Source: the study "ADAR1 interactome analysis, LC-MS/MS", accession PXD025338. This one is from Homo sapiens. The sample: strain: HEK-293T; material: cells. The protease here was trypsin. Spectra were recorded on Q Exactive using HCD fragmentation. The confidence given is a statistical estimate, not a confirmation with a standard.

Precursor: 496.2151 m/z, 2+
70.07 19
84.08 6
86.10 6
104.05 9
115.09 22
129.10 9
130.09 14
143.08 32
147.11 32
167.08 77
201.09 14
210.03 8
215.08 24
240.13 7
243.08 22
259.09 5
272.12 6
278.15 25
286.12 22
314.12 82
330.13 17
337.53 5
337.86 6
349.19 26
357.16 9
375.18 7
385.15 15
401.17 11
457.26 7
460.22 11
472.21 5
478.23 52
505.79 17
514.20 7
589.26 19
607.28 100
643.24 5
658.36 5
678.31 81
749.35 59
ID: (-17.03)-QMAAEEAMK (secure, 99%)
Mods: cyclisation to pyroglutamate on the N-terminus
Calculated monoisotopic mass: 990.4151 Da
Error: +0.6 ppm
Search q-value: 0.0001
Protein: Double-stranded RNA-specific adenosine deaminase (ADAR, P55265)
Position in protein: 670-678
Measured neutral mass: 990.416 Da
Labelled peaks:
84.08  Imm-K-17
104.05  Imm-M
115.09  int. AA-28
129.10  y1-18
130.09  y1-17
143.08  int. AA
147.11  y1
201.09  int. AE
215.08  a2
243.08  b2
259.09  int. EE
272.12  int. AAE
278.15  y2
286.12  a3
314.12  b3
330.13  int. AEE
349.19  y3
357.16  a4
375.18  y7(2+)
385.15  b4
401.17  int. AAEE
460.22  y4-18
478.23  y4
514.20  b5
589.26  y5-18
607.28  y5
643.24  b6
678.31  y6
749.35  y7